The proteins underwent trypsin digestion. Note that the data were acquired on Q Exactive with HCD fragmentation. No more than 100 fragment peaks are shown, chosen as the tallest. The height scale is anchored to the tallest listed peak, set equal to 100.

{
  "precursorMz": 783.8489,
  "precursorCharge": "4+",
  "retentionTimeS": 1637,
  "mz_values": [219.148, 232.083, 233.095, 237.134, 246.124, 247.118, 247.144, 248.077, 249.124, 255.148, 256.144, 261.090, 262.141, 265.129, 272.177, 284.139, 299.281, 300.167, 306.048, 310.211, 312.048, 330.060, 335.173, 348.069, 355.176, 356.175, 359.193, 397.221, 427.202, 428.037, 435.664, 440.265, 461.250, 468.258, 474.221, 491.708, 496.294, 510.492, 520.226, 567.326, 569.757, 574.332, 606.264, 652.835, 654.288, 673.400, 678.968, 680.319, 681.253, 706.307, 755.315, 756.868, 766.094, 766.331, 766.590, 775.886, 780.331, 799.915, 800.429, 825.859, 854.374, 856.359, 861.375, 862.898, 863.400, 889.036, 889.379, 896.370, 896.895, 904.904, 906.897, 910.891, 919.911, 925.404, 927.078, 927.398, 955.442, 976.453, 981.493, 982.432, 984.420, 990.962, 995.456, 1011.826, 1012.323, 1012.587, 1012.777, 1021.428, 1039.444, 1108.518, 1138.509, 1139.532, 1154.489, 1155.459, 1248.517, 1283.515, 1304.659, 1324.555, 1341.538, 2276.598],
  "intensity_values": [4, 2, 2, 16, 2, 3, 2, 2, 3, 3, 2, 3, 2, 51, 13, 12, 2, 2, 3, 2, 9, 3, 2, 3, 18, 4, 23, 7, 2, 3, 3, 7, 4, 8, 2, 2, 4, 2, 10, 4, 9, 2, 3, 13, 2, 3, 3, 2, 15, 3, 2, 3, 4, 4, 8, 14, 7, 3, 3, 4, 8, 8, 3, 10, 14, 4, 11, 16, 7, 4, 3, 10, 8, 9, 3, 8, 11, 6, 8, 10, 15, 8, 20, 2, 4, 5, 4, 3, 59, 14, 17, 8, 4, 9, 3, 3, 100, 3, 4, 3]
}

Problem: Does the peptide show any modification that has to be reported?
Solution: No modification to report.

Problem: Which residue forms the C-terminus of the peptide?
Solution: K, that is, lysine.

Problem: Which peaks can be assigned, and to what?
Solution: y2 +DK (262.14), y3 +P (359.19), y4 +D (474.22), y7 +ENH (854.37), y8 +A (925.40), y9 +G (982.43), y9++ (491.71), y10 +G (1039.44), y10++ (520.23), y11 +V (1138.51), y11++ (569.76), y13++ +SW (706.31), y16++ +AND (856.36), y17++ +T (906.90), y23++ (1283.52), y24+++ +V (889.04), b3 +APW (355.18), b4 +I (468.26), b5 +V (567.33), b15++ (861.38), b16++ +S (904.90), y10-H2O (1021.43), y12-NH3++ (654.29), y14-NH3++ (755.32), y24-NH3++ (1324.56), b16-NH3++ (896.37), a4 (440.27), internal PWI (397.22), internal PWIV (496.29)

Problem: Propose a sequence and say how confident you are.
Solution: APWIVAWDDHETANDSWVGGAENHDPDK
How sure: high, 99%
Alternatives: none close

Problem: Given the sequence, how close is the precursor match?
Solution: Expected m/z 783.8484; deviation +0.6 ppm.

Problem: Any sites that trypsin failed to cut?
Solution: It has none.

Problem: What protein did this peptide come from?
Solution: Alkaline phosphatase (CCNA_00487, A0A0H3C5Z5), residues 231 to 258.